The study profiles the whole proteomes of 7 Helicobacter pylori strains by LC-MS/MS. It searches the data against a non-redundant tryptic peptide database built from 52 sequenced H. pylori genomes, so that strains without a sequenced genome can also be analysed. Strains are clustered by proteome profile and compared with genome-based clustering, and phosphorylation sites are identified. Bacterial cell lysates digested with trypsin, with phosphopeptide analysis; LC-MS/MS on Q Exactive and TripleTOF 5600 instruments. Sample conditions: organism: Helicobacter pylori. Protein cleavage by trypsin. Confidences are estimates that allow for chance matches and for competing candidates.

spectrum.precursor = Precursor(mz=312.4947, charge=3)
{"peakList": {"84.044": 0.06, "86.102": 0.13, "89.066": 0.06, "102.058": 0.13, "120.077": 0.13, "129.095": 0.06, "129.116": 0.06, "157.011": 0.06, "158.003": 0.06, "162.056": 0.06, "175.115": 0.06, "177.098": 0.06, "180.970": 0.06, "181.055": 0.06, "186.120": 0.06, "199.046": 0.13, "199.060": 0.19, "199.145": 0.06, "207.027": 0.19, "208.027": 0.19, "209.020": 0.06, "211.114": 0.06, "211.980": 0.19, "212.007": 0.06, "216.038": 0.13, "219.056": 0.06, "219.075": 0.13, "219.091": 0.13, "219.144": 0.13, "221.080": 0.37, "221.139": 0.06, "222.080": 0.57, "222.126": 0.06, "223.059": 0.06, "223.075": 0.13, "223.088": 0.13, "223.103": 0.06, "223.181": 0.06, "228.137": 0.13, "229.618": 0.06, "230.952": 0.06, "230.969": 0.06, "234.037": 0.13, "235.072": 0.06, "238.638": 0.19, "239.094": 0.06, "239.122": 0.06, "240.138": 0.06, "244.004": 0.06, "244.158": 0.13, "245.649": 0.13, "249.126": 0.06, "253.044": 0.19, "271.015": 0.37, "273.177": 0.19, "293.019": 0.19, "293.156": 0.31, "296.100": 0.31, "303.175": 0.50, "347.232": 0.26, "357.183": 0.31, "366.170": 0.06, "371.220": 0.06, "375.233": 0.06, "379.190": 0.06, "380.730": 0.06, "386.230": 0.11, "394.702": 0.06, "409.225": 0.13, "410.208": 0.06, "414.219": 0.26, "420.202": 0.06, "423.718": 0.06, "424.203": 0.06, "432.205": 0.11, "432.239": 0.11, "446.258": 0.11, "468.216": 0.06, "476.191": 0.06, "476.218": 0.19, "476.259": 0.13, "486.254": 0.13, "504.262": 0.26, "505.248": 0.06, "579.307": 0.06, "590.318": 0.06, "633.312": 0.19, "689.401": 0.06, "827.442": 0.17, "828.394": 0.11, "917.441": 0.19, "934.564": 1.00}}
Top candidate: AREFEQR (99%)
PTMs: none
Elemental formula: C39H62N14O13
Calculated monoisotopic mass: 934.4621 Da
Precursor mass error: +0.2 ppm
Bond coverage: 5 of 6
Observed mass: 934.462 Da
Annotated peaks: 84.04 is immonium E-H2O | 120.08 is immonium F | 175.12 is y1 | 211.11 is b2-NH3 | 228.14 is b2 | 303.18 is y2 | 357.18 is b3 | 414.22 is y3-H2O | 423.72 is y6-H2O²⁺ | 424.20 is y6-NH3²⁺ | 432.21 is y3 | 476.26 is a4 | 486.25 is b4-H2O | 504.26 is b4 | 579.31 is y4 | 633.31 is b5